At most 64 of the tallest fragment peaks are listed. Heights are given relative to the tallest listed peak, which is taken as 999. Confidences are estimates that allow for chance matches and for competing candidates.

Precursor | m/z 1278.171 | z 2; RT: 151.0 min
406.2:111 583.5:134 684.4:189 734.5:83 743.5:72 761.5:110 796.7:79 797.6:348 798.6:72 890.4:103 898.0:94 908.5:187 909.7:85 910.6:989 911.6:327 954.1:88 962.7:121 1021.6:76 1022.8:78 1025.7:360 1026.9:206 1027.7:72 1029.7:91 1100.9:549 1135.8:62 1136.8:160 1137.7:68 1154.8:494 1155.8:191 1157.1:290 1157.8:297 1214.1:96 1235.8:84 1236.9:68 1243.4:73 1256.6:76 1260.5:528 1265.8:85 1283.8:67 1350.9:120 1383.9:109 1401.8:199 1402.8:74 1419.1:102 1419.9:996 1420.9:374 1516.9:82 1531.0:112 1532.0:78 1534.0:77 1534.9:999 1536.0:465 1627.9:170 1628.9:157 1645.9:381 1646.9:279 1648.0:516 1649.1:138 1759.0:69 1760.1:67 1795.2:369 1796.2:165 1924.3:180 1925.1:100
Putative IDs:
1) EILFEEFIDK[Label:13C(6)15N(2)]EEDILTGIIDR[Label:13C(6)15N(4)] - 99%
PTMs: a heavy SILAC label on K10 and a heavy SILAC label on R21
Monoisotopic mass: 2554.3173 Da
Measured neutral mass: 2554.327 Da
Explained peaks:
583.5	y5
684.4	y6
743.5	b6-H2O
761.5	b6
797.6	y7
798.6	y7 iso1
890.4	b7-H2O
898.0	y15²⁺
908.5	b7
910.6	y8
911.6	y8 iso1
962.7	y16²⁺
1021.6	b8
1025.7	y9
1026.9	y9 iso1
1100.9	y18²⁺
1136.8	y10-H2O or b9
1154.8	y10
1155.8	y10 iso1
1157.1	y19²⁺
1214.1	y20²⁺
1265.8	y11-H2O
1283.8	y11
1383.9	b11-H2O
1401.8	b11
1402.8	b11 iso1
1419.9	y12
1420.9	y12 iso1
1516.9	y13-H2O
1534.9	y13
1536.0	y13 iso1
1627.9	b13-H2O
1645.9	b13
1646.9	b13 iso1
1648.0	y14
1649.1	y14 iso1
1759.0	b14
1760.1	b14 iso1
1795.2	y15
1796.2	y15 iso1
1924.3	y16
1925.1	y16 iso1

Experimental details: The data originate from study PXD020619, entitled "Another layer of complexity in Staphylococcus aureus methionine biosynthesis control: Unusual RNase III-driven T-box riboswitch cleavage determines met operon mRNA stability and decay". The sample derives from Staphylococcus aureus subsp. aureus str. Newman. The sample was digested using trypsin. Dissociation method: CID. Fragments were measured at unit resolution, so match them within 0.5 m/z.